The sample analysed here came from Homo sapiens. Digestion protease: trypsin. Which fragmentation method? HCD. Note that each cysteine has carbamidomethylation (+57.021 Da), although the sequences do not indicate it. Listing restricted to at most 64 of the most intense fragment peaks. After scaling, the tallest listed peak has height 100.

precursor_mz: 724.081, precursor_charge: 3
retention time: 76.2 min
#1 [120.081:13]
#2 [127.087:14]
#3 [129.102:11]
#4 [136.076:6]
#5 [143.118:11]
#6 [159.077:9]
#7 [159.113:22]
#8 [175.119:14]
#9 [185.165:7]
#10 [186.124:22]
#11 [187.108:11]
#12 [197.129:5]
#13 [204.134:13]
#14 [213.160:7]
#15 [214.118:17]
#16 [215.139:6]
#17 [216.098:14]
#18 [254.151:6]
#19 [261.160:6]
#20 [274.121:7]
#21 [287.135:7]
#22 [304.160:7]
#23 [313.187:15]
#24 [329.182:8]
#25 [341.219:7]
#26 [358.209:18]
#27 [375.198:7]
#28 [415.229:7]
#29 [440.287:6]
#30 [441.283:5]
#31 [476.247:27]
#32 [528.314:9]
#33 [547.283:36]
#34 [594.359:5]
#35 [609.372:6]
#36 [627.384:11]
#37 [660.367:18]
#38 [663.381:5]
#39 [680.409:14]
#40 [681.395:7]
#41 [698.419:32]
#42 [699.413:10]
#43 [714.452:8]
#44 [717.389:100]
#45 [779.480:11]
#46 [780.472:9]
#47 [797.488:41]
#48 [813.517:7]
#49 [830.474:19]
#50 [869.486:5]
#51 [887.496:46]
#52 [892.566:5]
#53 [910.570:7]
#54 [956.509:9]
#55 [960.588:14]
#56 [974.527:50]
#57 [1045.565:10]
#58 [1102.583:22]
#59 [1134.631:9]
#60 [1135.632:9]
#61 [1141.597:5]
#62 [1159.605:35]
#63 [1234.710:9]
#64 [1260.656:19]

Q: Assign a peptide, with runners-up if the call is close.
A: (carb)-SVKGLVAVITGGASGLGLATAER
Est. probability: 98%

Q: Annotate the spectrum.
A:
175.119 y1 +R
304.160 y2 +E
375.198 y3 +A
476.247 y4 +T
547.283 y5 +A
660.367 y6 +L
717.389 y7 +G
830.474 y8 +L
887.496 y9 +G
974.527 y10 +S
1045.565 y11 +A
1102.583 y12 +G
1159.605 y13 +G
1260.656 y14 +T
358.209 b3 +(carb)-SVK
415.229 b4 +G
528.314 b5 +L
627.384 b6 +V
698.419 b7 +A
797.488 b8 +V
910.570 b9 +I
287.135 y2-NH3
869.486 y9-H2O
956.509 y10-H2O
1141.597 y13-H2O
609.372 b6-H2O
680.409 b7-H2O
681.395 b7-NH3
779.480 b8-H2O
892.566 b9-H2O
159.077 int. TG
185.165 int. LV-CO
186.124 int. KG
197.129 int. IT-H2O
213.160 int. LV
215.139 int. IT
216.098 int. TGG
329.182 int. ITGG
341.219 int. GLVA

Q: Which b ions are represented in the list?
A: b3, b4, b5, b6, b7, b8 and b9.

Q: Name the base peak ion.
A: For m/z 717.389, the assignment is y7: the last 7 residues (GLATAER), charge 1+.

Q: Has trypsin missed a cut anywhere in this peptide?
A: Cleavage did not occur after K3; the total is 1.